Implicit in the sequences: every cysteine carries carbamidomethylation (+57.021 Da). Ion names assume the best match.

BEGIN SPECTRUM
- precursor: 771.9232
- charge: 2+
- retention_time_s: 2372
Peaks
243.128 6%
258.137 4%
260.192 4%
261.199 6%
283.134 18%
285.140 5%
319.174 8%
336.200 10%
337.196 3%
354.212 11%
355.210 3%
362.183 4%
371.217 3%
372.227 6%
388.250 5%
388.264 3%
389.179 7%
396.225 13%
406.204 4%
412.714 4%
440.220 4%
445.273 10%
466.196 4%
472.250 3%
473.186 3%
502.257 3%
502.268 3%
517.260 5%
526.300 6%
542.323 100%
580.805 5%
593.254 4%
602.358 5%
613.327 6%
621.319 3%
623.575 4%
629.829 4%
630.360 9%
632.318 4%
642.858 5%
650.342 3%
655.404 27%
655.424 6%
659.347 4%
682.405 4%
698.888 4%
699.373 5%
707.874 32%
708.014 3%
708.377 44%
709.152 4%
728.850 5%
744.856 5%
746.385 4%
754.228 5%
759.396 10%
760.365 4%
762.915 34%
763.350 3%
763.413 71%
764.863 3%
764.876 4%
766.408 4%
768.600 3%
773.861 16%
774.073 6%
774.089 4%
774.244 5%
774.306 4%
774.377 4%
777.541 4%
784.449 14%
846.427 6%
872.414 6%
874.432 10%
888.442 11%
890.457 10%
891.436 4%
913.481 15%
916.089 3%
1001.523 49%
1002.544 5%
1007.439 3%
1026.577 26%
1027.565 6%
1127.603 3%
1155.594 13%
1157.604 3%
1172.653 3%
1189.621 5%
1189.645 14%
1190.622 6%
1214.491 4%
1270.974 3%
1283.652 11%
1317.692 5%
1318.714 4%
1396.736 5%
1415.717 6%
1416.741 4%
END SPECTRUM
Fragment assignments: y2 (260.192), y3 (388.250), y4 (445.273), y5 (542.323), y6 (655.404), y7 (784.449), y8 (913.481), y9 (1026.577), y10 (1189.645), y11 (1317.692), y11²⁺ (659.347), y12²⁺ (707.874), b3 (354.212), b5 (630.360), b6 (759.396), b7 (888.442), b8 (1001.523), b10 (1155.594), b11 (1283.652), b12 (1396.736), y11-H2O²⁺ (650.342), y12-NH3²⁺ (699.373), b3-H2O (336.200), b5-NH3 (613.327), a5 (602.358), a10 (1127.603), precursor-H2O²⁺ (762.915), precursor-NH3²⁺ (763.413), PQY internal (389.179), y12²⁺ iso1 (708.377)
Likeliest peptide: KPQYLEELPGQLK
Probability correct: 99%
Error: -8.7 ppm
Bond coverage: 12 of 12
Cleavage: one end was not made by the enzyme

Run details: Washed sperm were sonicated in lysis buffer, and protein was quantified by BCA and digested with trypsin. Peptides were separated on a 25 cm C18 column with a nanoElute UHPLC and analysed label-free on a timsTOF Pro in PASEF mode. Sample details: organism: Macaca fascicularis; material: sperm. Protease for the digest: trypsin. Data were collected on timsTOF Pro.